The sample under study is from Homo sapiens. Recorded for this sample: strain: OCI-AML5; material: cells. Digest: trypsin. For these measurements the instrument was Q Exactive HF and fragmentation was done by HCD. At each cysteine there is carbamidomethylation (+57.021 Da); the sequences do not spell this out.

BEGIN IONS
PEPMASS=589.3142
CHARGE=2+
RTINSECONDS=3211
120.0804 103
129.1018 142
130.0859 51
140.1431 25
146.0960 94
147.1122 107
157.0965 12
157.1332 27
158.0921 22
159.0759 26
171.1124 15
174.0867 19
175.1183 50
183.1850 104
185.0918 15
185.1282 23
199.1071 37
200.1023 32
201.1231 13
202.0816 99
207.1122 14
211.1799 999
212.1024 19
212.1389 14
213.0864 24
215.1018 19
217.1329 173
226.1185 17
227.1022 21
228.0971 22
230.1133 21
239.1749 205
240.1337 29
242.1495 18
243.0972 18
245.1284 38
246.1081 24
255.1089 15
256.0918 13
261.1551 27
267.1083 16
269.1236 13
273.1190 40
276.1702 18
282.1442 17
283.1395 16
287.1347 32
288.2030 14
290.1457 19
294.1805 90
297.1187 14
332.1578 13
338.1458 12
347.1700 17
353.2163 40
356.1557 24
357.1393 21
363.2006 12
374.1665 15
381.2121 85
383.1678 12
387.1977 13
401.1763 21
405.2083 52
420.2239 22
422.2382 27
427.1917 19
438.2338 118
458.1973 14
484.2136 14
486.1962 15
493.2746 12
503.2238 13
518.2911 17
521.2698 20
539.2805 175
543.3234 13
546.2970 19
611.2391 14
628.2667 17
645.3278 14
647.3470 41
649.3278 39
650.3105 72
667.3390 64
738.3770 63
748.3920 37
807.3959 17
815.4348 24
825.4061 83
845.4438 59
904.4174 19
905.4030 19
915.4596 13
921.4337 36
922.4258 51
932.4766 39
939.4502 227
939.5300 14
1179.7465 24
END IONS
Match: [+26.0157]-IVNSAQTGSFK - more likely than not
Marked peaks:
ion	m/z
Imm-F	120.0804
y1-H2O+	129.1018
y1-NH3+	130.0859
y1+	147.1122
int(SA)	159.0759
int(NS-CO)	174.0867
int(AQ)	200.1023
int(NS)	202.0816
a2+	211.1799
int(QT-H2O)	212.1024
int(TGS-H2O)	228.0971
int(QT)	230.1133
b2+	239.1749
int(TGS)	246.1081
int(NSA-H2O)	255.1089
int(SAQ-H2O)	269.1236
int(NSA)	273.1190
y2-H2O+	276.1702
int(SAQ)	287.1347
y2+	294.1805
b3+	353.2163
y3-H2O+	363.2006
int(QTGS)	374.1665
y3+	381.2121
int(NSAQ)	401.1763
y4-H2O+	420.2239
b4-H2O+	422.2382
y4+	438.2338
b5-H2O+	493.2746
y5-H2O+	521.2698
y5+	539.2805
y6-H2O+	649.3278
y6-NH3+	650.3105
y6+	667.3390
y7+	738.3770
y8-H2O+	807.3959
y8+	825.4061
y9-H2O+	921.4337
y9-NH3+	922.4258
y9+	939.4502